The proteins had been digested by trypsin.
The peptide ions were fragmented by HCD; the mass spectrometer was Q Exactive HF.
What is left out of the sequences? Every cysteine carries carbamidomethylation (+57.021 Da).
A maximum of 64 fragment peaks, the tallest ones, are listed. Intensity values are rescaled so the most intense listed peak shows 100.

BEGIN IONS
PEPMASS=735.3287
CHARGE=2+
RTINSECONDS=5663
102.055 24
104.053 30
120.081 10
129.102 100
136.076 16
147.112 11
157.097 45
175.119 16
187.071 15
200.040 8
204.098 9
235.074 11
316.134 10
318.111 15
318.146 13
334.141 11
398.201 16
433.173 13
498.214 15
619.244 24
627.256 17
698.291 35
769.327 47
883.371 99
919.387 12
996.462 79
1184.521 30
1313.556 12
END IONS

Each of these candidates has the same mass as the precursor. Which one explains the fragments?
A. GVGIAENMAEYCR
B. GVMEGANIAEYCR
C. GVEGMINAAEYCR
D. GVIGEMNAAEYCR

(C)
Matched fragment ions of the b and y series: 6 for A, 7 for B, 10 for C and 8 for D.

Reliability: 99%
Fragment ions: y1 (175.119) | y3 (498.214) | y4 (627.256) | y5 (698.291) | y6 (769.327) | y7 (883.371) | y8 (996.462) | y10 (1184.521) | y11 (1313.556) | b2 (157.097) | a2 (129.102) | int EG (187.071) | int EGM (318.111) | imm. E (102.055) | imm. M (104.053) | imm. Y (136.076)